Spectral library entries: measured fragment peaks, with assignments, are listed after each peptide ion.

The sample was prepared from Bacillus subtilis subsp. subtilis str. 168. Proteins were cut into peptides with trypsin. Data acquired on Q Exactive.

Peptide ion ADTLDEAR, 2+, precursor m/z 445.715
102.06 2 imm(E)
110.07 4
127.05 3
129.10 19
130.09 9
141.07 8
147.11 19
149.04 13
157.13 2
158.09 2 y1-NH3
159.08 7 a2
167.06 19
175.12 8 y1
185.13 7
187.07 9 b2
187.14 5
197.13 2
201.09 2
218.15 5
223.06 3
225.04 7
229.13 3 y2-NH3
246.16 18 y2
258.14 2
260.20 10
261.20 11
270.11 2 b3-H2O
324.99 3
332.24 4
341.02 11
343.00 5
359.03 100
359.23 2
375.20 5 y3
429.09 3
460.31 2
490.23 14 y4
590.29 9
603.31 6 y5
704.36 6 y6
Confidence in the match: secure